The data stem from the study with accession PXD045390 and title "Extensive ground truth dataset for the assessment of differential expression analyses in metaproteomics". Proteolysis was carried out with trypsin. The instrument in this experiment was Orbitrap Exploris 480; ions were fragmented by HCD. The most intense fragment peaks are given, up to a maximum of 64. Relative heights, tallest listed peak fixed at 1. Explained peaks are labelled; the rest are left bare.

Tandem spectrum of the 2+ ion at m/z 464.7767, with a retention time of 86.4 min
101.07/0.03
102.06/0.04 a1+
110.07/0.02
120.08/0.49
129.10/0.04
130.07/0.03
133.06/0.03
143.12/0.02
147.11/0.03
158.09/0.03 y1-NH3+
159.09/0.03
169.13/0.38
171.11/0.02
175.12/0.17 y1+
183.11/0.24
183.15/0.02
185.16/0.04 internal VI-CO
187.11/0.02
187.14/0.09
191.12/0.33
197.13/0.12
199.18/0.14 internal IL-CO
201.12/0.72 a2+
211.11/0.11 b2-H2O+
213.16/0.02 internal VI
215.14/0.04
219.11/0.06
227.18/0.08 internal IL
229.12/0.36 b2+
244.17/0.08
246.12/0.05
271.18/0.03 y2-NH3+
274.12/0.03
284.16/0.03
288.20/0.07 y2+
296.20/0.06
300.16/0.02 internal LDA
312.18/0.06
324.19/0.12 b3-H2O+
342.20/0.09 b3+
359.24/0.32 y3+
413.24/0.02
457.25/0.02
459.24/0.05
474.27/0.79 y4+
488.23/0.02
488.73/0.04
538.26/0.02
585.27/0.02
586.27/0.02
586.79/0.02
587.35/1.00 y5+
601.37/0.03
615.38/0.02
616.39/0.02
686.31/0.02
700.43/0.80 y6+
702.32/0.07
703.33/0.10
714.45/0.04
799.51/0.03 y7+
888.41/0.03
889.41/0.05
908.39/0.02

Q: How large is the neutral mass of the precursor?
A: Neutral mass: 927.539 Da; formula: (m/z − 1.00728) × 2.

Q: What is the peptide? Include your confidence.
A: EVILDALR - 0.99